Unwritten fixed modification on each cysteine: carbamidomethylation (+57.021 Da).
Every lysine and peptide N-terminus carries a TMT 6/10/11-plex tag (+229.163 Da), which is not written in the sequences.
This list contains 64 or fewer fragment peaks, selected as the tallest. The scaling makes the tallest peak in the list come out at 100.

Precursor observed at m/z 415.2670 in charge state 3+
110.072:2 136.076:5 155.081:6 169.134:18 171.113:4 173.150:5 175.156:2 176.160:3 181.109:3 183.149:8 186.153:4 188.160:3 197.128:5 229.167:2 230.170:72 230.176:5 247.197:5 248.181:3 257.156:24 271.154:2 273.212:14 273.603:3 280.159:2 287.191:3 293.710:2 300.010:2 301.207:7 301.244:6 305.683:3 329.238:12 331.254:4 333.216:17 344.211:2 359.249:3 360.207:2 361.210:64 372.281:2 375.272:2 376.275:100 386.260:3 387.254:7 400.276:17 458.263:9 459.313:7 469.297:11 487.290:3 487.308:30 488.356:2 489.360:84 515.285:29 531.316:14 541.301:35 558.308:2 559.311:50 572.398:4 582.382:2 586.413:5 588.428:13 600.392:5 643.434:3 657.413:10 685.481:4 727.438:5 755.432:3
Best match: MPTPVIK
ID confidence: very strong, 99%
Modifications: only the fixed ones; Bond coverage: 6 of 6; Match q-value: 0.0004; Source protein: Fumarate hydratase, mitochondrial (FH, P07954); Protein positions: 88-94; Measured neutral mass: 1242.779 Da; Stretches of unproven order: none
Fragment ions:
110.072 2 n/a
136.076 5 n/a
155.081 6 n/a
169.134 18 int(PV-CO)
171.113 4 n/a
173.150 5 n/a
175.156 2 n/a
176.160 3 n/a
181.109 3 n/a
183.149 8 n/a
186.153 4 n/a
188.160 3 n/a
197.128 5 int(PV)
229.167 2 y4³⁺
230.170 72 cleaved tag
230.176 5 n/a
247.197 5 n/a
248.181 3 n/a
257.156 24 n/a
271.154 2 n/a
273.212 14 n/a
273.603 3 n/a
280.159 2 n/a
287.191 3 n/a
293.710 2 n/a
300.010 2 n/a
301.207 7 n/a
301.244 6 n/a
305.683 3 n/a
329.238 12 n/a
331.254 4 n/a
333.216 17 a1
344.211 2 n/a
359.249 3 y1-NH3
360.207 2 n/a
361.210 64 b1
372.281 2 n/a
375.272 2 n/a
376.275 100 y1
386.260 3 n/a
387.254 7 n/a
400.276 17 n/a
458.263 9 b2
459.313 7 n/a
469.297 11 n/a
487.290 3 n/a
487.308 30 n/a
488.356 2 n/a
489.360 84 y2
515.285 29 n/a
531.316 14 a3
541.301 35 b3-H2O
558.308 2 n/a
559.311 50 b3
572.398 4 n/a
582.382 2 n/a
586.413 5 n/a
588.428 13 y3
600.392 5 n/a
643.434 3 n/a
657.413 10 n/a
685.481 4 y4
727.438 5 a5
755.432 3 b5

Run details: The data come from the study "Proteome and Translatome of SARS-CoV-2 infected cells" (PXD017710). The sample under study is from Homo sapiens. The protease used was trypsin. Tandem mass spectra were obtained on Q Exactive HF by means of HCD fragmentation.